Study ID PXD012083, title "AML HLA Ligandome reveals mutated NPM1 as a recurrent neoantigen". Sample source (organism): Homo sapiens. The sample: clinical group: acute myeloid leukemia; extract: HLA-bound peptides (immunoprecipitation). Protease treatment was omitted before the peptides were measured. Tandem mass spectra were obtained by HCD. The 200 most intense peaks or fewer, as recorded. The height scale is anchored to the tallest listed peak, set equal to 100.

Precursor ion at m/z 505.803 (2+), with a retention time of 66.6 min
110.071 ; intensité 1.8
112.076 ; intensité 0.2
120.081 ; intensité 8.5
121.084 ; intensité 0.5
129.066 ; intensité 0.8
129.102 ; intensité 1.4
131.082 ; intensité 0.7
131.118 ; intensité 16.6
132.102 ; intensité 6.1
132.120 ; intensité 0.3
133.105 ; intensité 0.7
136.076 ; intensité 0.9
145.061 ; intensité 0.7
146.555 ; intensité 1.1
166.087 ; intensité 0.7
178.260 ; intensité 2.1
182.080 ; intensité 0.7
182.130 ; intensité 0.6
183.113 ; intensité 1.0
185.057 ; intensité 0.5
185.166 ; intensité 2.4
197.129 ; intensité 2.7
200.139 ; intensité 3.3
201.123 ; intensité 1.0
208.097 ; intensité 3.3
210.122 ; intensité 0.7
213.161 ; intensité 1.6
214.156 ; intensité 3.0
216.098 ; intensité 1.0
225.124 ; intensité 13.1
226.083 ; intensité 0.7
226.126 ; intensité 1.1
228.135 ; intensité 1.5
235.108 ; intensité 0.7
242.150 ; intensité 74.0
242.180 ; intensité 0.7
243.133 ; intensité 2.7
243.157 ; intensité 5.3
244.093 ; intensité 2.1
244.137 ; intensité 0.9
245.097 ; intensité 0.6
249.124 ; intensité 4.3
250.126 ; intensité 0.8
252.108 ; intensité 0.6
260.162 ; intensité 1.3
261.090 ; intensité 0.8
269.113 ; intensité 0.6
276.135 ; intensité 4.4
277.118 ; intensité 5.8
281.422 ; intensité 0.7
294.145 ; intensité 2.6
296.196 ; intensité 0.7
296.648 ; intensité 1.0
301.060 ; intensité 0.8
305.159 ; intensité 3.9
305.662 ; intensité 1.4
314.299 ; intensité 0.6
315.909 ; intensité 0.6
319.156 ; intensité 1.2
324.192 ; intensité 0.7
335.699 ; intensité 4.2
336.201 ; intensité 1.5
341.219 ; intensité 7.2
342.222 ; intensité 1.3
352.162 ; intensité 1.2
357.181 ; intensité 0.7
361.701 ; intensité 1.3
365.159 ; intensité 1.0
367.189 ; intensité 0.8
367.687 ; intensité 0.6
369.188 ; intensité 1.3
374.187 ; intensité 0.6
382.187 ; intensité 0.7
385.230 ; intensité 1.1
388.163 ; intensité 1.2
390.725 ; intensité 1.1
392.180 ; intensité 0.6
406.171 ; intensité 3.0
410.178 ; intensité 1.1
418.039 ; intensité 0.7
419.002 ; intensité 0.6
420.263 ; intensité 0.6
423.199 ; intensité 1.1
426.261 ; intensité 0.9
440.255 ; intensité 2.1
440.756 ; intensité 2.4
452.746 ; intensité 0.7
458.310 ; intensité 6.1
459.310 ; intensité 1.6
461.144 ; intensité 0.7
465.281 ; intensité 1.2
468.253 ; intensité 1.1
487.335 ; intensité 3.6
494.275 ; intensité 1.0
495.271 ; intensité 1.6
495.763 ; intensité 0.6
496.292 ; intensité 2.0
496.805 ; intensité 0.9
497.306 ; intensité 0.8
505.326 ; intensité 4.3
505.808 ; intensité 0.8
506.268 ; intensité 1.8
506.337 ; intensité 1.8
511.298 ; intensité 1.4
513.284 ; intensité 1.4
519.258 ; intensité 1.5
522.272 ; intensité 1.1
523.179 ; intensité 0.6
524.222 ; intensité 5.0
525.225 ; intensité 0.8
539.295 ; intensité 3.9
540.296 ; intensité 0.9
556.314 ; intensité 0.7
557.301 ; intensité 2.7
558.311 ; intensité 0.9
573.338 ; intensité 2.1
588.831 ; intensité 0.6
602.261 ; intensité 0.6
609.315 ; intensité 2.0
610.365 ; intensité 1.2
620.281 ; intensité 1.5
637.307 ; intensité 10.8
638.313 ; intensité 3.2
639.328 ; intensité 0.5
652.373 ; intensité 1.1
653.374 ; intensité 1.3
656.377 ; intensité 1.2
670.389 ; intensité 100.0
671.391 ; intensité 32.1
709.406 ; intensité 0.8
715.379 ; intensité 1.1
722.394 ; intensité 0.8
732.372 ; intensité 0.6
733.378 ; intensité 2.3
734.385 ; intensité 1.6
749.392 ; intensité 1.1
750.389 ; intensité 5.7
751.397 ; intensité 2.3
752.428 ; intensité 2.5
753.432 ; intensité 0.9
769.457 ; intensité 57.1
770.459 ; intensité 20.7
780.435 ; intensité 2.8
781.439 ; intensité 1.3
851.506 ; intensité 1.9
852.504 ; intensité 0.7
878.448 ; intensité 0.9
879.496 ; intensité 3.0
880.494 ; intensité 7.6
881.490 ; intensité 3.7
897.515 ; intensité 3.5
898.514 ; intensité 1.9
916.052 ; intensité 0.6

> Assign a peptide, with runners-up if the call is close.
LQVPDRAVL
Est. probability: 99%

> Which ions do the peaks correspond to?
132.102 -> y1+; 133.105 -> y1+ 13C; 197.129 -> int. VP; 200.139 -> int. QV-CO; 213.161 -> y2-H2O+; 214.156 -> a2+; 225.124 -> b2-NH3+; 226.126 -> b2-NH3+ 13C; 228.135 -> int. QV; 242.150 -> b2+; 324.192 -> b3-NH3+; 335.699 -> y6++; 336.201 -> y6++ 13C; 341.219 -> b3+; 342.222 -> b3+ 13C; 369.188 -> int. PDR; 385.230 -> y7++; 390.725 -> b7++; 420.263 -> b4-H2O+; 440.255 -> b8++; 440.756 -> y8-NH3++; 458.310 -> y4+; 459.310 -> y4+ 13C; 496.805 -> prec-H2O++; 497.306 -> prec-H2O++ 13C; 539.295 -> int. PDRAV; 540.296 -> int. PDRAV 13C; 556.314 -> y5-NH3+; 573.338 -> y5+; 652.373 -> y6-H2O+; 653.374 -> y6-NH3+; 670.389 -> y6+; 671.391 -> y6+ 13C; 709.406 -> b6+; 752.428 -> y7-NH3+; 753.432 -> y7-NH3+ 13C; 769.457 -> y7+; 770.459 -> y7+ 13C; 780.435 -> b7+; 781.439 -> b7+ 13C; 851.506 -> a8+; 852.504 -> a8+ 13C; 879.496 -> b8+; 880.494 -> y8-NH3+; 881.490 -> y8-NH3+ 13C; 897.515 -> y8+; 898.514 -> y8+ 13C

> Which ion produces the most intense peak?
That peak, m/z 670.389, is y6+: the last 6 residues (PDRAVL), charge 1+.